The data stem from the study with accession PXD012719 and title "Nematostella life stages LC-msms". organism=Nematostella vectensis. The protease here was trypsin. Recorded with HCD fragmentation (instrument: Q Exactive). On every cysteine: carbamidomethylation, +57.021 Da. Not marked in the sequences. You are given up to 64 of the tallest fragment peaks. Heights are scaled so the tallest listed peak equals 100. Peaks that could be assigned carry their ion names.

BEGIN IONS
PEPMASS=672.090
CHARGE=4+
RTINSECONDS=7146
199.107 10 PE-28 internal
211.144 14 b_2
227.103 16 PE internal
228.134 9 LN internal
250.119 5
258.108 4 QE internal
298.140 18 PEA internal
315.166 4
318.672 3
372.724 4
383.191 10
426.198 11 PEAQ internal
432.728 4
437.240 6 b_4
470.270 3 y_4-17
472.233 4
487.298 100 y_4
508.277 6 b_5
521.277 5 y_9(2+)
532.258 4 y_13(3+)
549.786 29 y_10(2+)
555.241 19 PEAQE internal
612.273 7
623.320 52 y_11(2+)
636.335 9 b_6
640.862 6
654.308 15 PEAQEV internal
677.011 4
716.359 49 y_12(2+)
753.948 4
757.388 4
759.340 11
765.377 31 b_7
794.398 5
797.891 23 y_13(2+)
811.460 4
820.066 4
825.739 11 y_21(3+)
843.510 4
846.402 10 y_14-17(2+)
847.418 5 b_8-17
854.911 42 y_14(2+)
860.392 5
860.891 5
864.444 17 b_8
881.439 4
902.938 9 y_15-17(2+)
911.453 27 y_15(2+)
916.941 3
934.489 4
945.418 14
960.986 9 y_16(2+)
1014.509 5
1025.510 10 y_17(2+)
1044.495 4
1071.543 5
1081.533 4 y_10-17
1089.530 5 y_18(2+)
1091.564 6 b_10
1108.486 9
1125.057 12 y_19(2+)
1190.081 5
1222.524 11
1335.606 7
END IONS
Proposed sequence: PIPEAQEVLNYWFGGPERDPSKR, very high, 99%
Modified residues: none
Theoretical neutral mass: 2684.3347 Da
Share of listed intensity explained: 78%
Bond coverage: 13 of 22
Taxon: Nematostella vectensis
Stretches of unproven order: P1-I2, P3-E4, G15-D19, P20-R23